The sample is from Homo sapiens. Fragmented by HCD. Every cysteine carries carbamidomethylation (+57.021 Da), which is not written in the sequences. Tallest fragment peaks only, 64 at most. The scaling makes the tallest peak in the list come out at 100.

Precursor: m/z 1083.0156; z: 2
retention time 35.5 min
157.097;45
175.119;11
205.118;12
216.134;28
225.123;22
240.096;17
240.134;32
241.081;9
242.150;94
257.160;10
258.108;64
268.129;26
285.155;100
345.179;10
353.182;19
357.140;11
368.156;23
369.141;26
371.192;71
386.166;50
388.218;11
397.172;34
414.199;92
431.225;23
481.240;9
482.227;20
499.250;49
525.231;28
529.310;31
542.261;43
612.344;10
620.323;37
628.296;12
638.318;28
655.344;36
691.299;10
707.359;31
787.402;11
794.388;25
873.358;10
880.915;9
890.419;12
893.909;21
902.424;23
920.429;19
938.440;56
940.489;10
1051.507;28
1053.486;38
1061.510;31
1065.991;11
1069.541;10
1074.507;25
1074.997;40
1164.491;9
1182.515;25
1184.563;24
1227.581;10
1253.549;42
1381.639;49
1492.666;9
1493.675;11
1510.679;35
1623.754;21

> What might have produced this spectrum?
(carb)-LQEQLEKAEDGSSSKEGTSV - 99%

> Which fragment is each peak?
y2 +SV = 205.12, y6 = 620.32, y7 +S = 707.36, y8 +S = 794.39, y10 +GS = 938.44, y11 +D = 1053.49, y12 +E = 1182.52, y13 +A = 1253.55, y14 +K = 1381.64, y15 +E = 1510.68, y16 +L = 1623.75, b1 +(carb)-L = 157.10, b2 +Q = 285.16, b3 +E = 414.20, b4 +Q = 542.26, b5 +L = 655.34, b10 = 1227.58, y4-H2O = 345.18, y10-H2O = 920.43, y12-H2O = 1164.49, y15-H2O = 1492.67, y15-NH3 = 1493.68, b2-NH3 = 268.13, b3-NH3 = 397.17, b4-NH3 = 525.23, b5-NH3 = 638.32, a2 = 257.16, prec-NH3 2+ = 1074.51, SK internal = 216.13, QE-H2O internal = 240.10, QL internal = 242.15, QE internal = 258.11, EQL-H2O internal = 353.18, QEQ-H2O internal = 368.16, EQL internal = 371.19, QEQ internal = 386.17, QEQL internal = 499.25

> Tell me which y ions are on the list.
y2, y6, y7, y8, y10, y11, y12, y13, y14, y15 and y16.